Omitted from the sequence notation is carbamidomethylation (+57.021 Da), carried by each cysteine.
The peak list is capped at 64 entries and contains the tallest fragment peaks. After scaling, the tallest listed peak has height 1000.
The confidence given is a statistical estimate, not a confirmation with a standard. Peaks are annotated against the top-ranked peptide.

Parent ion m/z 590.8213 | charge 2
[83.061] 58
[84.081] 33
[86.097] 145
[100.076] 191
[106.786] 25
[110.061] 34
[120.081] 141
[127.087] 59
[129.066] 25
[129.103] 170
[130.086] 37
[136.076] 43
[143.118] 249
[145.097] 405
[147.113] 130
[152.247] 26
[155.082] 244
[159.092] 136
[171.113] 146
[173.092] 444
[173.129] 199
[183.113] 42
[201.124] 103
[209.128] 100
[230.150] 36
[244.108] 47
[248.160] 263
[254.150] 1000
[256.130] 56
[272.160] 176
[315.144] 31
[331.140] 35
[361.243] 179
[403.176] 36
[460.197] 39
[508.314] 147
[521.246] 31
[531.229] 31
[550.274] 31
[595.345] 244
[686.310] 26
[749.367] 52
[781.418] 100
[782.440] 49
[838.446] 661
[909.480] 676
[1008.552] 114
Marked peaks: 147.113 (y_1) | 248.160 (y_2) | 361.243 (y_3) | 508.314 (y_4) | 595.345 (y_5) | 781.418 (y_6) | 838.446 (y_7) | 909.480 (y_8) | 1008.552 (y_9) | 173.092 (b_2) | 272.160 (b_3) | 129.103 (y_1-H2O) | 130.086 (y_1-NH3) | 230.150 (y_2-H2O) | 155.082 (b_2-H2O) | 254.150 (b_3-H2O) | 145.097 (a_2) | 129.066 (int(AG)) | 143.118 (int(VA-CO)) | 171.113 (int(VA)) | 173.129 (int(TV-CO)) | 183.113 (int(TV-H2O)) | 201.124 (int(TV)) | 244.108 (int(GW)) | 315.144 (int(AGW)) | 331.140 (int(GWS)) | 84.081 (immonium K-NH3) | 86.097 (immonium L/I) | 120.081 (immonium F) | 159.092 (immonium W)
Peptide call: ATVAGWSFLTK
Probability: 99%
Lower-ranked matches: n/a
Modified residues: none | Elemental formula: C56H85N13O15 | Monoisotopic mass: 1179.6288 Da | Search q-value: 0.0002

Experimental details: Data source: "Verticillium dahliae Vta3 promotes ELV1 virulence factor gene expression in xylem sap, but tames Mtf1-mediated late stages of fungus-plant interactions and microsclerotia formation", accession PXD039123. In terms of species, the sample is from Verticillium dahliae JR2. Recorded for this sample: strain: JR2; material: mycelium; medium: potato dextrose medium; time: 5 days growth; extract: GFP-Trap pull-down eluate. Cleavage enzyme: trypsin. The measurements were made on Q Exactive HF. Multiply charged fragments may be listed at their singly charged m/z, since the data were charge-deconvoluted.